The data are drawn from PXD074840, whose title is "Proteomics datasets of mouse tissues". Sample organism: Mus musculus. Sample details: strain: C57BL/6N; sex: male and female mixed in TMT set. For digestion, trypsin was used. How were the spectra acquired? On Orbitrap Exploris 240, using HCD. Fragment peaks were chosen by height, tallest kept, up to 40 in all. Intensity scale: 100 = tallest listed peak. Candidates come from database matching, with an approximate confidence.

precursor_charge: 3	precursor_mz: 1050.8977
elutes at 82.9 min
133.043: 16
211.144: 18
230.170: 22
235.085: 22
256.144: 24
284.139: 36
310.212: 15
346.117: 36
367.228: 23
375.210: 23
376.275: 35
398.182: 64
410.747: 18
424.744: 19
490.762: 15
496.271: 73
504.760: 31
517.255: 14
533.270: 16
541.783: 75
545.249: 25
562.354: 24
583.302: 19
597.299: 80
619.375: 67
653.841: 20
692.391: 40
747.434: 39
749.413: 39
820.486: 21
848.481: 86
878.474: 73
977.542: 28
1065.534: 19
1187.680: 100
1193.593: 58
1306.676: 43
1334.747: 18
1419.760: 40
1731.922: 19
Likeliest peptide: [+229.1629]-HEPVGVC[+57.0215]GQIIPWNFPLVMQGWK[+229.1629] (secure)
Bond coverage: 18 of 22
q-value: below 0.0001
From protein: Aldehyde dehydrogenase X, mitochondrial (Aldh1b1, Q9CZS1)
Measured neutral mass: 3149.671 Da
Order not shown by the fragments: P3-V4, P12-N14, P16-L17
Fragment assignments: 1187.680 y8, 848.481 b6, 597.299 b9++, 496.271 b2, 878.474 y5, 619.375 y3, 398.182 internal PWN, 1193.593 b9, 1306.676 b10, 692.391 b4, 1419.760 b11, 747.434 y4, 749.413 b5, 284.139 internal PW, 346.117 internal C[+57.0215]GQ, 376.275 y1, 504.760 b7++, 977.542 y6, 545.249 internal PWNF, 256.144 internal PW-CO, 562.354 y2, 367.228 b1, 375.210 b5++, 230.170 tag ion, 820.486 a6, 653.841 b10++, 1065.534 b8, 424.744 b6++, 1731.922 y12, 211.144 internal IP, 1334.747 y9, 533.270 b8++, 133.043 C(cam) immonium, 310.212 internal PLV